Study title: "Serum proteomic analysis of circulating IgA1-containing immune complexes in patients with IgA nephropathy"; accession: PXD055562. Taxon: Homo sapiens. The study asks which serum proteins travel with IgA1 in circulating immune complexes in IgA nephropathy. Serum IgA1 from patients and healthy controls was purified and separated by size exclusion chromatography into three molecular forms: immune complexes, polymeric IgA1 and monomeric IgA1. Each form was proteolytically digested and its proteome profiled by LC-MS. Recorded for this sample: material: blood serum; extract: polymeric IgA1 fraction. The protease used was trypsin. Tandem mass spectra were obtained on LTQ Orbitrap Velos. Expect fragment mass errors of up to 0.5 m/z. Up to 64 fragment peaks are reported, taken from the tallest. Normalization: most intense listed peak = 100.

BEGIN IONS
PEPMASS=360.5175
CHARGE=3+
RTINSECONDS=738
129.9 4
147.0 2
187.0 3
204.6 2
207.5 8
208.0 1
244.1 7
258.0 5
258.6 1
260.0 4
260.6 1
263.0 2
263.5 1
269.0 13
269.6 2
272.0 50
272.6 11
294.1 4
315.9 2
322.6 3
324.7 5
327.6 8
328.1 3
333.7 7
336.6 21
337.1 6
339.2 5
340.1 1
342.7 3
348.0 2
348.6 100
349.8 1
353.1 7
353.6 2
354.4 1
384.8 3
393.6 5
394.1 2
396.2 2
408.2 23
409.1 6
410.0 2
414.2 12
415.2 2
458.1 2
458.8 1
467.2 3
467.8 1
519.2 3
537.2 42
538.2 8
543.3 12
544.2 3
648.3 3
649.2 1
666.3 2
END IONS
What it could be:
1) EMM(ox)KIFHK | 45%
2) EM(ox)MKIFHK | 15%
Too few site-determining ions to place the modification firmly.
Assigned peaks, assuming the first: {"b(3)": 408.2, "y(5)++": 336.6, "b(4)++": 269.0, "y(3)-NH3": 414.2, "y(4)++": 272.6, "b(3) 13C": 409.1, "y(3)-NH3 13C": 415.2}